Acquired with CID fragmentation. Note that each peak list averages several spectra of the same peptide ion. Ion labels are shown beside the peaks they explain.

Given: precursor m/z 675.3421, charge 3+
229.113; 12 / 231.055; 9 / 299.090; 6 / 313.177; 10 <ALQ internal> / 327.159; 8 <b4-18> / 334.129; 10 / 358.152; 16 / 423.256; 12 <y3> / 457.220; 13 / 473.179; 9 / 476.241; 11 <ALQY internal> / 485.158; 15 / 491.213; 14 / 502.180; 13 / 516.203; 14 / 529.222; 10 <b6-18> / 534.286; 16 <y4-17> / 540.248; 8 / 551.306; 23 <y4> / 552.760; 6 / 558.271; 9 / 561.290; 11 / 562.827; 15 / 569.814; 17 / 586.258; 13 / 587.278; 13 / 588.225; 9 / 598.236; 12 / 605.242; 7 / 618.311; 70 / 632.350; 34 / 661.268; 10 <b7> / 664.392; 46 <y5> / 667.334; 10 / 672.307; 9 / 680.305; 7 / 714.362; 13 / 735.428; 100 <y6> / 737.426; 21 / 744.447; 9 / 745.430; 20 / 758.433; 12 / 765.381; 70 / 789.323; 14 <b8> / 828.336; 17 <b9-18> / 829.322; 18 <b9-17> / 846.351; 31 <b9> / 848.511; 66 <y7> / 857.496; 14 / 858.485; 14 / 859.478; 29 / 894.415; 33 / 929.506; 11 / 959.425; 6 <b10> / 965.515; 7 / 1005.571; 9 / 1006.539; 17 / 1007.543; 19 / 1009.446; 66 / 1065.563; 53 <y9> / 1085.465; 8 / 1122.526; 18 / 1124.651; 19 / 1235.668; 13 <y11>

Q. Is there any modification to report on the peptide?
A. Yes, carbamidomethylation on C12.

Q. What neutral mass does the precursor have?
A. M = (m/z − 1.00728) × 3 = 2023.004 Da.

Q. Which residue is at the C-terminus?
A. Lysine [K].

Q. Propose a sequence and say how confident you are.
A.
1. ASSVSDNQGLGC[Carbamidomethyl]IALQYIK, probability 0.99

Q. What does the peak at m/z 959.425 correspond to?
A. The annotation at m/z 959.425 is b10, which stands for the first 10 residues (ASSVSDNQGL), charge 1+.

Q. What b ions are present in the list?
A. b7, b8, b9 and b10.

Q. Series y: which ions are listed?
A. y3, y4, y5, y6, y7, y9 and y11.